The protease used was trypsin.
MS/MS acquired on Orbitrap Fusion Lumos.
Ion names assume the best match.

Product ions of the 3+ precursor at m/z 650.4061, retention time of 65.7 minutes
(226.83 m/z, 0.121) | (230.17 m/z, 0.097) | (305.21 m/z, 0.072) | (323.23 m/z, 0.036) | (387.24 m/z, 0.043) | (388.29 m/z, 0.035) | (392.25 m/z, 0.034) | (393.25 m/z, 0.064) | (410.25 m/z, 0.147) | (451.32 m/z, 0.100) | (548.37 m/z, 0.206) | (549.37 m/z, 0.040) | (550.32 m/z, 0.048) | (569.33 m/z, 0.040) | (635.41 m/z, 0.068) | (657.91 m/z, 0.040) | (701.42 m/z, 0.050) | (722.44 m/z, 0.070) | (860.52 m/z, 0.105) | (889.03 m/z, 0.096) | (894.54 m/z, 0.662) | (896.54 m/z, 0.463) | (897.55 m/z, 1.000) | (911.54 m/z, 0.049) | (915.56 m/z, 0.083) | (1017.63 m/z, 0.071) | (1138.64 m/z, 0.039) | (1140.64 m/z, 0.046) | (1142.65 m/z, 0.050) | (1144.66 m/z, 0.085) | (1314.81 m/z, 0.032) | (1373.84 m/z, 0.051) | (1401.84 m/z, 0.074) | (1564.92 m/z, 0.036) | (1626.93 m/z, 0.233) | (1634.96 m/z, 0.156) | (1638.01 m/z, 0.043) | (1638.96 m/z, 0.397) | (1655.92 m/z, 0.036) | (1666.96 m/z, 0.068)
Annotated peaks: [(451.32, "y1 +K(tmtpro)"), (548.37, "y2 +P"), (635.41, "y3 +S"), (722.44, "y4 +S"), (1017.63, "y7 +PVV"), (392.25, "b1 +(tmtpro)-S"), (550.32, "b3 +AS"), (410.25, "b5^2 +IR"), (1314.81, "b10"), (657.91, "b10^2"), (1401.84, "b11 +S"), (701.42, "b11^2"), (915.56, "b6-NH3"), (1373.84, "a11"), (305.21, "intact tag")]
Putative IDs:
1. (tmtpro)-SASIRIPVVSSPK(tmtpro) - 99%
Modified residues: a TMTpro tag on the N-terminus and a TMTpro tag on K13 | Formula: C75[13C]14H155N19[15N]4O24 | Intensity explained: 22% | Bond coverage: 8 of 12 | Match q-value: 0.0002 | Neutral mass: 1948.196 Da | Stretches of unproven order: A2-S3, I4-R5, P7-V9